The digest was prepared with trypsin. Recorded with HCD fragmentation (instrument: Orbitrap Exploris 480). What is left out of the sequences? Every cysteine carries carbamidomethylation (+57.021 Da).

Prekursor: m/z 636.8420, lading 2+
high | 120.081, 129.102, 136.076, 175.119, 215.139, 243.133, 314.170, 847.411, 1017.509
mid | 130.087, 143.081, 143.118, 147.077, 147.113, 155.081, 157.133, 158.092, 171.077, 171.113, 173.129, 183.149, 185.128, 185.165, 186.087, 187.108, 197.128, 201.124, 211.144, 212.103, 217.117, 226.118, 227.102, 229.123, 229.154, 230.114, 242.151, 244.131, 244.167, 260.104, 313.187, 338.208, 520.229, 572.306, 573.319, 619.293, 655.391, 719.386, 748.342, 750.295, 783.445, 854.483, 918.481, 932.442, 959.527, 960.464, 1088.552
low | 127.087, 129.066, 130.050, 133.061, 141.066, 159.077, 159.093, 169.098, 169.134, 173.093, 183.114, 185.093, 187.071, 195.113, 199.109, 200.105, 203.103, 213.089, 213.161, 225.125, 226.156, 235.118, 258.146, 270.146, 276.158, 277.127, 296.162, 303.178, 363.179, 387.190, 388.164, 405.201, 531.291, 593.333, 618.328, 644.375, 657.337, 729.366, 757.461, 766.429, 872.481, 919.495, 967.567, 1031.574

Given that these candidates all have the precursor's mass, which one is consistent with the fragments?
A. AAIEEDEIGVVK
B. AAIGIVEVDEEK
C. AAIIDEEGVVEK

Candidate B: AAIGIVEVDEEK. Matched b and y ions: 3 for A, 10 for B and 4 for C.

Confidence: 99%
Peaks accounted for: 147.113 is y1 +K | 276.158 is y2 +E | 405.201 is y3 +E | 520.229 is y4 +D | 619.293 is y5 +V | 748.342 is y6 +E | 847.411 is y7 +V | 1017.509 is y9 +GI | 143.081 is b2 +AA | 313.187 is b4 +IG | 129.102 is y1-H2O | 130.087 is y1-NH3 | 258.146 is y2-H2O | 387.190 is y3-H2O | 388.164 is y3-NH3